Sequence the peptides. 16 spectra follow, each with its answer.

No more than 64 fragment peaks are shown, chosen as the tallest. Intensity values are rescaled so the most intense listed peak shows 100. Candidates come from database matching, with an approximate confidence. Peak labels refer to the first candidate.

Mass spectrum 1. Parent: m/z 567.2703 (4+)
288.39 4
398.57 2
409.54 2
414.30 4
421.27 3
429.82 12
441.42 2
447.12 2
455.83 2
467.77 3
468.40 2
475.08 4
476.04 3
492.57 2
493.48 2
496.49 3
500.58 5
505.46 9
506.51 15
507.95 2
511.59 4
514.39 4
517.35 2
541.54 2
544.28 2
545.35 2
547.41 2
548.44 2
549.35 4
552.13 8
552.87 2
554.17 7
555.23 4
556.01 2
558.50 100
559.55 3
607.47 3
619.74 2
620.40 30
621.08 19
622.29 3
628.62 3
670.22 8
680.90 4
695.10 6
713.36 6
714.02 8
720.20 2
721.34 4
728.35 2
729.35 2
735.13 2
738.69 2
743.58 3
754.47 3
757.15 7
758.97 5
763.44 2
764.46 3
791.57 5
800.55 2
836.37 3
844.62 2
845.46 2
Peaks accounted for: [(506.51, "y8^2"), (620.40, "y10^2 +DI"), (670.22, "y11^2 +V"), (754.47, "b6")]
Likeliest peptide: GKYEEFSSVDIPSFHHQMK, probability 90%
Error: -0.2 ppm; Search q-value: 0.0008; Observed mass: 2265.052 Da

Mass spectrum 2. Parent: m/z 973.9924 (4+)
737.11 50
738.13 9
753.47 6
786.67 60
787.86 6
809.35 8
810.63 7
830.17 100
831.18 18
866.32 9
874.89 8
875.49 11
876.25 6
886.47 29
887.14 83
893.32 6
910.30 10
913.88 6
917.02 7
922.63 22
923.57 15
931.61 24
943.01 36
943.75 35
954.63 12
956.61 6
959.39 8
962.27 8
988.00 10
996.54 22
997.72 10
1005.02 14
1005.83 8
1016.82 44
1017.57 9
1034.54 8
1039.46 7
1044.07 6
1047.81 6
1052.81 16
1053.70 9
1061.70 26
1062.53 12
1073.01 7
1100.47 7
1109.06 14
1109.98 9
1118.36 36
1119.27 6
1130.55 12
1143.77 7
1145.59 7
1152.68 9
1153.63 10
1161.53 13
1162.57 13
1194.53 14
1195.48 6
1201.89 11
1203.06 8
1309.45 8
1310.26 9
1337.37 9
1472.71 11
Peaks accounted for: [(1472.71, "y13"), (737.11, "y13^2"), (786.67, "y14^2 +V"), (830.17, "y15^2 +S"), (943.01, "y17^2 +LL"), (1016.82, "y18^2 +F"), (1073.01, "y19^2 +L"), (886.47, "b8"), (753.47, "b13^2"), (874.89, "b15^2 +QD"), (931.61, "b16^2 +L"), (1005.02, "b17^2 +F"), (1061.70, "b18^2 +L"), (1118.36, "b19^2 +L"), (1161.53, "b20^2 +S"), (1109.06, "b19-18^2"), (1152.68, "b20-18^2")]
Likeliest peptide: LSLGQHSYFNQDDQDLFLLSVPINTTSYEIHGIK, probability 90%
Error: +2.2 ppm; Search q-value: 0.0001; Observed mass: 3891.940 Da

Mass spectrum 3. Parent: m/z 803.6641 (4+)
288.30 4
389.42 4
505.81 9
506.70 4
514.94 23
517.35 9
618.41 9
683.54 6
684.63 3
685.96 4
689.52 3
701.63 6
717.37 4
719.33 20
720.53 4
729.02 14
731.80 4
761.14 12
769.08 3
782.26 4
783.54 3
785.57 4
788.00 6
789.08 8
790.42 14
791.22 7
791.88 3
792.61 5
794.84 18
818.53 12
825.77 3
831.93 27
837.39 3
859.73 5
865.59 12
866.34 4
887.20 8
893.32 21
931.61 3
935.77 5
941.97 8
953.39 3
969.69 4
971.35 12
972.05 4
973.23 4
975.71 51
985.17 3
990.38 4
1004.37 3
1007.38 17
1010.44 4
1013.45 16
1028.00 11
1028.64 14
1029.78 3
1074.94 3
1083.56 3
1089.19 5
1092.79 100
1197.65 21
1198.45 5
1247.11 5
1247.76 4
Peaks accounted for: [(288.30, "y2 +IR"), (389.42, "y3 +T"), (517.35, "y4 +Q"), (618.41, "y5 +T"), (719.33, "y6 +T"), (818.53, "y7 +V"), (931.61, "y8 +I"), (1028.64, "y9 +P"), (514.94, "y9^2"), (837.39, "b7"), (971.35, "b18^2"), (1028.00, "b19^2 +I"), (1092.79, "b20^2 +E"), (729.02, "b20^3"), (761.14, "b21^3 +P"), (1197.65, "b22^2 +I"), (1247.11, "b23^2 +V"), (831.93, "b23^3"), (865.59, "b24^3 +T"), (941.97, "b26^3 +TQ"), (975.71, "b27^3 +T"), (1013.45, "b28^3 +I"), (1029.78, "y9+i")]
Likeliest peptide: VDAIFKYEGDGFGDRGDVIEPIVTTQTIR, probability 90%
Error: +2.4 ppm; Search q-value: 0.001; Observed mass: 3210.627 Da

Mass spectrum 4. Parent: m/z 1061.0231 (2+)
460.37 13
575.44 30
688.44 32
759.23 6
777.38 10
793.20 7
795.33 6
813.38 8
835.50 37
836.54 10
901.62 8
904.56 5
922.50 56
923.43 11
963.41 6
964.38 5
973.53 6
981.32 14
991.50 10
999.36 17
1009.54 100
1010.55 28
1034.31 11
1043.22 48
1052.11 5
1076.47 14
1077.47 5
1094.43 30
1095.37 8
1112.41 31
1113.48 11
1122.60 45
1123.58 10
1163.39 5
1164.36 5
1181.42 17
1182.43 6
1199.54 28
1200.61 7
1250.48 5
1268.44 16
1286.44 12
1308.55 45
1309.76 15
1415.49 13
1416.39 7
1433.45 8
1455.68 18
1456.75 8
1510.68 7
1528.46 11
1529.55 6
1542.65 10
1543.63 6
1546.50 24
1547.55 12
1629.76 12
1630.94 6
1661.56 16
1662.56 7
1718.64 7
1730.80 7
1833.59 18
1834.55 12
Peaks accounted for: [(460.37, "y4"), (575.44, "y5 +D"), (688.44, "y6 +L"), (835.50, "y7 +F"), (922.50, "y8 +S"), (1009.54, "y9 +S"), (1122.60, "y10 +L"), (1308.55, "y11 +W"), (1455.68, "y12 +F"), (1542.65, "y13 +S"), (1629.76, "y14 +S"), (1730.80, "y15 +T"), (901.62, "y16^2 +A"), (813.38, "b8"), (999.36, "b9 +W"), (1112.41, "b10 +L"), (1199.54, "b11 +S"), (1286.44, "b12 +S"), (1433.45, "b13 +F"), (1546.50, "b14 +L"), (1661.56, "b15 +D"), (1718.64, "b16 +G"), (1833.59, "b17 +D"), (904.56, "y8-18"), (991.50, "y9-18"), (795.33, "b8-18"), (981.32, "b9-18"), (1094.43, "b10-18"), (1181.42, "b11-18"), (1268.44, "b12-18"), (1415.49, "b13-18"), (1052.11, "precursor-18^2"), (836.54, "y7+i"), (923.43, "y8+i"), (1010.55, "y9+i"), (1095.37, "b10-18+i"), (1113.48, "b10+i"), (1123.58, "y10+i"), (1182.43, "b11-18+i"), (1200.61, "b11+i"), (1416.39, "b13-18+i"), (1456.75, "y12+i"), (1543.63, "y13+i"), (1547.55, "b14+i"), (1630.94, "y14+i"), (1662.56, "b15+i"), (1834.55, "b17+i")]
Likeliest peptide: GYVATSSFWLSSFLDGDLR, probability 99%
Error: +4.8 ppm; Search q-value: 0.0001; Observed mass: 2120.032 Da

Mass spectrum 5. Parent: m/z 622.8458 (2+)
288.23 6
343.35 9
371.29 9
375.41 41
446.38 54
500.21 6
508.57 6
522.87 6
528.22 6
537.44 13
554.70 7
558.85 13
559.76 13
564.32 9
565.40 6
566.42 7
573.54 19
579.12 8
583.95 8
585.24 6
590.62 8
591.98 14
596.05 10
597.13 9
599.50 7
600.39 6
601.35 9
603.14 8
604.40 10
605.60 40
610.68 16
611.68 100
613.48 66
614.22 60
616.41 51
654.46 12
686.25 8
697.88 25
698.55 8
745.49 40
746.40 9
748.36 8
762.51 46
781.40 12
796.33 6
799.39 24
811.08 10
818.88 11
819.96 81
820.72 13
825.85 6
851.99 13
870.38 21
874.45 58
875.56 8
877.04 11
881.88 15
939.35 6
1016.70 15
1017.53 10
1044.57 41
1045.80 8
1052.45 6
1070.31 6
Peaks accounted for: [(288.23, "y2 +IR"), (375.41, "y3 +S"), (446.38, "y4 +A"), (616.41, "y6 +GI"), (745.49, "y7 +E"), (874.45, "y8 +E"), (1044.57, "y10 +GL"), (522.87, "y10^2"), (573.54, "y11^2 +T"), (371.29, "b4"), (500.21, "b5 +E"), (686.25, "b7 +EG"), (799.39, "b8 +I"), (870.38, "b9 +A"), (599.50, "y6-17"), (781.40, "b8-18"), (939.35, "b10-18"), (1052.45, "b11-18"), (343.35, "a4"), (613.48, "precursor-18^2"), (746.40, "y7+i"), (875.56, "y8+i")]
Likeliest peptide: VTGLEEGIASIR, probability 99%
Error: -0.1 ppm; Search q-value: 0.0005; Observed mass: 1243.677 Da

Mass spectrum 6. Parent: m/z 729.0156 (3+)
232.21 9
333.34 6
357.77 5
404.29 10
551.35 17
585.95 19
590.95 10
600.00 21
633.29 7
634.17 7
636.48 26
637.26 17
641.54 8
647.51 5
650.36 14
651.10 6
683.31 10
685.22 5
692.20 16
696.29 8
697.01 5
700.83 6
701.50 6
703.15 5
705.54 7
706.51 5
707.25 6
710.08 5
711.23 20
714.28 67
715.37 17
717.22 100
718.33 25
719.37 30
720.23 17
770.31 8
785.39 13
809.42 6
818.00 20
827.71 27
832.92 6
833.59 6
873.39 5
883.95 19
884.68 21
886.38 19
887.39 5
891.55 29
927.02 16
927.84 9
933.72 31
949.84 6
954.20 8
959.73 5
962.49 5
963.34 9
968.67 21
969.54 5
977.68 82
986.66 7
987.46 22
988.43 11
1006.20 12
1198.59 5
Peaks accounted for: [(232.21, "y2 +GR"), (333.34, "y3 +T"), (404.29, "y4 +A"), (551.35, "y5 +M[Oxidation]"), (714.28, "y6 +Y"), (357.77, "y6^2"), (785.39, "y7 +A"), (886.38, "y8 +T"), (987.46, "y9 +T"), (683.31, "y12^2 +HQI"), (832.92, "y15^2 +SLV"), (954.20, "y17^2 +NQ"), (636.48, "y17^3"), (1198.59, "b10"), (600.00, "b10^2"), (650.36, "b11^2 +T"), (700.83, "b12^2 +T"), (818.00, "b14^2 +AY"), (891.55, "b15^2 +M[Oxidation]"), (927.02, "b16^2 +A"), (977.68, "b17^2 +T"), (1006.20, "b18^2 +G"), (696.29, "y6-18"), (590.95, "b10-18^2"), (968.67, "b17-18^2"), (715.37, "y6+i"), (887.39, "y8+i"), (988.43, "y9+i")]
Likeliest peptide: DYNQSLVHQITTAYM[Oxidation]ATGR, probability 99%
Error: -0.9 ppm; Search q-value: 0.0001; Observed mass: 2184.025 Da

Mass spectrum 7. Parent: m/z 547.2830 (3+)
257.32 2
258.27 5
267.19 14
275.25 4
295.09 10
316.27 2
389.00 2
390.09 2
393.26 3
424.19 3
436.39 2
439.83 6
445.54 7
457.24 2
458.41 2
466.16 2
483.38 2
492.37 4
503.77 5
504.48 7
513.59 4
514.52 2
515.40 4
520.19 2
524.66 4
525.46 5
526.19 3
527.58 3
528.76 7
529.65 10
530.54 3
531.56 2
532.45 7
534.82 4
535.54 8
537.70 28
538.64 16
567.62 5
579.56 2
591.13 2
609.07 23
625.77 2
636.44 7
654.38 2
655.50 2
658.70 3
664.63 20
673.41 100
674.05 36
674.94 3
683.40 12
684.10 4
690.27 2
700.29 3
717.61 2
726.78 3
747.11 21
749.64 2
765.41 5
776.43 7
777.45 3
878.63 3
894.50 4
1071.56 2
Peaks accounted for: [(275.25, "y2 +QK"), (609.07, "y10^2"), (673.41, "y11^2 +E"), (747.11, "y12^2 +F"), (295.09, "b2 +FF"), (424.19, "b3 +E"), (525.46, "b4 +T"), (683.40, "b11^2"), (257.32, "y2-18"), (258.27, "y2-17"), (664.63, "y11-18^2"), (267.19, "a2")]
Likeliest peptide: FFETQEINKIDQK, probability 99%
Error: +1.1 ppm; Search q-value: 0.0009; Observed mass: 1638.827 Da

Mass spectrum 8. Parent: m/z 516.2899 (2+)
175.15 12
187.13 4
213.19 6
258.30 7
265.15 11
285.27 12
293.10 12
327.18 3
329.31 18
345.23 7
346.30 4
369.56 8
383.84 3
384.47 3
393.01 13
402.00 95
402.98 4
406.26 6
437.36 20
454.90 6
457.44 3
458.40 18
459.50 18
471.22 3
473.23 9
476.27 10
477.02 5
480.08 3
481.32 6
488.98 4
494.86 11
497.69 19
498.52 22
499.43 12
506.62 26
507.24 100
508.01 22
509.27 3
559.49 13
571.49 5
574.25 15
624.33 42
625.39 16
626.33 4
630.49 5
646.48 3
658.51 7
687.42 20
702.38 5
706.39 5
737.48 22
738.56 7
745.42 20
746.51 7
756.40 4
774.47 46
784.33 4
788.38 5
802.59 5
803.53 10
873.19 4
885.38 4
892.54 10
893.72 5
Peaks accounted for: [(458.40, "y4"), (559.49, "y5 +T"), (630.49, "y6 +A"), (687.42, "y7 +G"), (774.47, "y8 +S"), (437.36, "y9^2 +V"), (258.30, "b3 +SAV"), (345.23, "b4 +S"), (402.00, "b5 +G"), (473.23, "b6 +A"), (574.25, "b7 +T"), (784.33, "b9 +PI"), (885.38, "b10 +T"), (327.18, "b4-18"), (507.24, "precursor-18^2"), (402.98, "b5+i")]
Likeliest peptide: SAVSGATPITK, probability 99%
Error: -0.6 ppm; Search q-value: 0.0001; Observed mass: 1030.565 Da

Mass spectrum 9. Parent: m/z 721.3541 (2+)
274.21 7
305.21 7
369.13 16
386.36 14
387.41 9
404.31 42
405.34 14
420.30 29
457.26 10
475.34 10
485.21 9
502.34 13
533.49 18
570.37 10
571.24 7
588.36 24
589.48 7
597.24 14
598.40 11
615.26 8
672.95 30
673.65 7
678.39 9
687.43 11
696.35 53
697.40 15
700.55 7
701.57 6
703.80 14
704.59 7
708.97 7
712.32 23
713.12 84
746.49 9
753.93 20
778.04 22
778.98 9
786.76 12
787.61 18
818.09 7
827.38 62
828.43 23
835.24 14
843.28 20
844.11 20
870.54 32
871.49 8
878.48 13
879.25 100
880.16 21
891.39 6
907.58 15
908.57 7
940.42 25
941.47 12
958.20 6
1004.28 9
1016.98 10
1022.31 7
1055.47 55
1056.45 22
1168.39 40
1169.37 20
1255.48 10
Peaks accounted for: [(305.21, "y3 +ASK"), (420.30, "y4 +D"), (696.35, "y6 +YI"), (827.38, "y7 +M"), (940.42, "y8 +L"), (1055.47, "y9 +D"), (1168.39, "y10 +I"), (1255.48, "y11 +S"), (274.21, "b2 +WS"), (502.34, "b4 +ID"), (615.26, "b5 +L"), (746.49, "b6 +M"), (369.13, "b3-18"), (597.24, "b5-18"), (891.39, "b7-18"), (712.32, "precursor-18^2"), (697.40, "y6+i"), (828.43, "y7+i"), (941.47, "y8+i"), (1056.45, "y9+i"), (1169.37, "y10+i")]
Likeliest peptide: WSIDLMYIDASK, probability 99%
Error: -1.6 ppm; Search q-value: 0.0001; Observed mass: 1440.694 Da

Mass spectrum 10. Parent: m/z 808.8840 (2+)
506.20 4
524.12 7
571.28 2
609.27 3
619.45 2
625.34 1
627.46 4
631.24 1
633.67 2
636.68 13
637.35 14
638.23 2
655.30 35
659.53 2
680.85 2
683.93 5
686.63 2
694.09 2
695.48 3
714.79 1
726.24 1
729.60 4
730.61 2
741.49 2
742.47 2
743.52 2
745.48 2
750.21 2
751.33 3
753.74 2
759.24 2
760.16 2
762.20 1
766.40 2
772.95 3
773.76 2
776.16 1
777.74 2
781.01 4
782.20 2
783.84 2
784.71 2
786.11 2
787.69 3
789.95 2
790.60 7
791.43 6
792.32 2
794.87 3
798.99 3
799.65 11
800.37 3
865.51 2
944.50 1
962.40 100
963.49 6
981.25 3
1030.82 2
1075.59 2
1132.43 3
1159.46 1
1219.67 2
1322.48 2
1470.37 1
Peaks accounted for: [(636.68, "y6"), (751.33, "y7 +D"), (865.51, "y8 +N"), (962.40, "y9 +P"), (1075.59, "y10 +I"), (1219.67, "y12 +SG"), (683.93, "y13^2 +F"), (655.30, "b6"), (981.25, "b9 +PND"), (524.12, "b5-18"), (637.35, "b6-18"), (799.65, "precursor-18^2"), (638.23, "b6-18+i")]
Likeliest peptide: SYFSGIPNDPAYGTK, probability 99%
Error: +1.0 ppm; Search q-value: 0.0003; Observed mass: 1615.753 Da

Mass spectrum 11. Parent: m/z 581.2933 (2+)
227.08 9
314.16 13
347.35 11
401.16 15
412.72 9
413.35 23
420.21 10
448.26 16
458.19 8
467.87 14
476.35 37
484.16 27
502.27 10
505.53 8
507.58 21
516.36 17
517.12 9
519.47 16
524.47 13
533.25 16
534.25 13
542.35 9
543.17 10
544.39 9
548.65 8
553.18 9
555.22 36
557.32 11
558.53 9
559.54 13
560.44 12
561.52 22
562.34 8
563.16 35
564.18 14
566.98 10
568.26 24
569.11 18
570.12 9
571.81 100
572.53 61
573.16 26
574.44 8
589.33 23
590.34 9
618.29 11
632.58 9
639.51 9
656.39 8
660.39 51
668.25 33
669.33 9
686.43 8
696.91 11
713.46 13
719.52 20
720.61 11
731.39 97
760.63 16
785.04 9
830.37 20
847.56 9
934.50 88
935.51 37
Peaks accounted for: [(347.35, "y3 +AEK"), (476.35, "y4 +E"), (589.33, "y5 +I"), (660.39, "y6 +A"), (731.39, "y7 +A"), (830.37, "y8 +V"), (502.27, "b5"), (686.43, "b7 +AI"), (458.19, "y4-18"), (314.16, "b3-18"), (484.16, "b5-18"), (555.22, "b6-18"), (571.81, "precursor-18^2"), (590.34, "y5+i")]
Likeliest peptide: EAMVAAIEAEK, probability 99%
Error: -2.3 ppm; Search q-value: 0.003; Observed mass: 1160.572 Da

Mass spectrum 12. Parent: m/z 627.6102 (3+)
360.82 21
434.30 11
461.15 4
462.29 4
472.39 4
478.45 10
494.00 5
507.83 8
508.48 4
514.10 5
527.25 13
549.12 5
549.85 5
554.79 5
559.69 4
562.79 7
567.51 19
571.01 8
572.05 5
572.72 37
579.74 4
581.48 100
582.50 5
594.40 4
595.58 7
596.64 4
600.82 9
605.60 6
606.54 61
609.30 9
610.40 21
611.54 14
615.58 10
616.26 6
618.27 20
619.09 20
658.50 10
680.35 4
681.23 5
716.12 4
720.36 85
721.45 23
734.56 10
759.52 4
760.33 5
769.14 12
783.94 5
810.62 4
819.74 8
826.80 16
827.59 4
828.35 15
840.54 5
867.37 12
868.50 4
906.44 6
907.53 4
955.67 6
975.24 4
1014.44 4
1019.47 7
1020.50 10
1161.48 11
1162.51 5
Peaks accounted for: [(720.36, "y6"), (360.82, "y6^2"), (867.37, "y7 +M[Oxidation]"), (434.30, "y7^2"), (527.25, "y8^2 +W"), (828.35, "b6"), (1014.44, "b7 +W"), (507.83, "b7^2"), (1161.48, "b8 +M[Oxidation]"), (581.48, "b8^2"), (769.14, "b11^2 +PDY"), (819.74, "b12^2 +T"), (572.72, "b8-18^2 or b8-17^2"), (721.45, "y6+i"), (868.50, "y7+i"), (1162.51, "b8+i")]
Likeliest peptide: DYRETYWM[Oxidation]PDYTPK, probability 90%
Error: +0.0 ppm; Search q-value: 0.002; Observed mass: 1879.809 Da

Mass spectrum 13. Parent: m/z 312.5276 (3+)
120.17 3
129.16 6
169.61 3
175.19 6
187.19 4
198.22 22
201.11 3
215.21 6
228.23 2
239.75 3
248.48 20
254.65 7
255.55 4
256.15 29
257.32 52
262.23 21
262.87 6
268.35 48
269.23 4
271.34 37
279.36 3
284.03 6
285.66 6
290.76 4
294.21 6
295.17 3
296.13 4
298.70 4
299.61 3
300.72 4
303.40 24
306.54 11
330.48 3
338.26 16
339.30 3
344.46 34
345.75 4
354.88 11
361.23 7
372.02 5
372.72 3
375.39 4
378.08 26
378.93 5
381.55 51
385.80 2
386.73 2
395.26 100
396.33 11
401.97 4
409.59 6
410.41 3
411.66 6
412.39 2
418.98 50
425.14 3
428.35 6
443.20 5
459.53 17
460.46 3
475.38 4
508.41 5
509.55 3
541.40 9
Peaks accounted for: [(175.19, "y1 +R"), (338.26, "y2 +Y"), (395.26, "y3 +G"), (198.22, "y3^2"), (508.41, "y4 +L"), (354.88, "y6^2 +LS"), (418.98, "y7^2 +K"), (228.23, "b2 +VK"), (428.35, "b4 +LS"), (541.40, "b5 +L"), (271.34, "b5^2"), (381.55, "b7^2 +GY"), (262.23, "b5-18^2"), (306.54, "precursor-18^3"), (396.33, "y3+i")]
Likeliest peptide: VKLSLGYR, probability 99%
Error: +1.0 ppm; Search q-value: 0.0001; Observed mass: 934.561 Da

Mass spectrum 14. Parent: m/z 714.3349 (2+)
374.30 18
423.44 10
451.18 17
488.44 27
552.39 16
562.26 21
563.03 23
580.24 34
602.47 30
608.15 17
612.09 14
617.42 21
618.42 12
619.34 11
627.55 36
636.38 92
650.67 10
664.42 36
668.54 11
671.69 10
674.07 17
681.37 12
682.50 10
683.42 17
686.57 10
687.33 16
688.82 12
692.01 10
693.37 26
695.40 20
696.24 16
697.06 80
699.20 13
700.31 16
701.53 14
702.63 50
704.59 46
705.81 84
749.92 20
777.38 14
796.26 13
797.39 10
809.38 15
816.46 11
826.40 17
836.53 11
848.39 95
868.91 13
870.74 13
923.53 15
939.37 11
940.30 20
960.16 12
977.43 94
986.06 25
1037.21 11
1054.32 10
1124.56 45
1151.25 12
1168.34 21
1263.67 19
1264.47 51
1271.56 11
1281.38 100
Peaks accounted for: [(374.30, "y3 +NIK"), (488.44, "y4 +N"), (602.47, "y5 +N"), (848.39, "y7 +MD"), (977.43, "y8 +E"), (1124.56, "y9 +F"), (563.03, "y9^2"), (1271.56, "y10 +F"), (636.38, "y10^2"), (451.18, "b4"), (580.24, "b5 +E"), (826.40, "b7 +MD"), (940.30, "b8 +N"), (1054.32, "b9 +N"), (1168.34, "b10 +N"), (1281.38, "b11 +I"), (700.31, "y6-17"), (562.26, "b5-18"), (693.37, "b6-18"), (1263.67, "b11-18"), (552.39, "a5"), (705.81, "precursor-18^2")]
Likeliest peptide: GVFFEMDNNNIK, probability 99%
Error: +0.1 ppm; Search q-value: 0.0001; Observed mass: 1426.655 Da

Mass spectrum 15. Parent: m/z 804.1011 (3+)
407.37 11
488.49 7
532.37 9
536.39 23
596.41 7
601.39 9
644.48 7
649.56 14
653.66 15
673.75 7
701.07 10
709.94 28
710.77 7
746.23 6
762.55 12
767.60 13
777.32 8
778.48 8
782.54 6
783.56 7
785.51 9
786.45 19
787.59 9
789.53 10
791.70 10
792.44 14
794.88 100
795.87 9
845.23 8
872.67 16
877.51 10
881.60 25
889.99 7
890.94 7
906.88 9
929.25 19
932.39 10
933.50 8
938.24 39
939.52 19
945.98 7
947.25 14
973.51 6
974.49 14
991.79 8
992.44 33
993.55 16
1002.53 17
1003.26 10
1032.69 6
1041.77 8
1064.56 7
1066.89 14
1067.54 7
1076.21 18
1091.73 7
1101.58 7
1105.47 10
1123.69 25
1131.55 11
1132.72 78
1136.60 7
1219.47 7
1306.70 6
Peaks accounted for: [(407.37, "y3 +M[Oxidation]IK"), (536.39, "y4 +E"), (649.56, "y5 +I"), (762.55, "y6 +I"), (877.51, "y7 +D"), (992.44, "y8 +D"), (1306.70, "y11 +SNI"), (746.23, "y13^2 +AL"), (1101.58, "y20^2"), (991.79, "b10"), (596.41, "b12^2 +LS"), (653.66, "b13^2 +N"), (709.94, "b14^2 +I"), (767.60, "b15^2 +D"), (881.60, "b17^2 +DI"), (938.24, "b18^2 +I"), (1002.53, "b19^2 +E"), (1076.21, "b20^2 +M[Oxidation]"), (1132.72, "b21^2 +I"), (644.48, "b13-18^2"), (701.07, "b14-18^2"), (872.67, "b17-18^2"), (929.25, "b18-18^2"), (1123.69, "b21-18^2"), (993.55, "y8+i")]
Likeliest peptide: AHILEGLSVALSNIDDIIEM[Oxidation]IK, probability 99%
Error: -0.4 ppm; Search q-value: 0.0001; Observed mass: 2409.281 Da

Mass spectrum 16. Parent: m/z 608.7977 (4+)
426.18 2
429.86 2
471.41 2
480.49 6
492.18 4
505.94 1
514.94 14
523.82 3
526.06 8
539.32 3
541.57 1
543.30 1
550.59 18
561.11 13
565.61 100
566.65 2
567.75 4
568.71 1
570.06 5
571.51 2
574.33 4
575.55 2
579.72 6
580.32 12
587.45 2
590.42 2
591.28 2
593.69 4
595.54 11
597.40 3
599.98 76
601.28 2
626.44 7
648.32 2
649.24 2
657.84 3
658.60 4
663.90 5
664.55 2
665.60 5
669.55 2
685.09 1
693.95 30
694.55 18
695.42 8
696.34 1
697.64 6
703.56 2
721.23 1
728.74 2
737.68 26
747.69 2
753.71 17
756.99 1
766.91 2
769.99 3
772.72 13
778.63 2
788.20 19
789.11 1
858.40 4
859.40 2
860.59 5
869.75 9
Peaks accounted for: [(514.94, "y10^2"), (550.59, "y11^2 +A"), (737.68, "y15^2"), (788.20, "y16^2 +T"), (869.75, "y17^2 +Y"), (580.32, "y17^3"), (539.32, "b6"), (858.40, "b9 +GVY"), (693.95, "y14^2 or b15-18^2"), (859.40, "b9+i")]
Likeliest peptide: VGPATLGVYTSGDDAHSTNVNASAK, probability 90%
Error: +0.1 ppm; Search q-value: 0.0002; Observed mass: 2431.162 Da

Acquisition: Organisms in this study: Bathymodiolus thermophilus and Bathymodiolus azoricus. The protein sample was treated with trypsin for digestion. The fragment scans are low resolution (about ±0.5 m/z).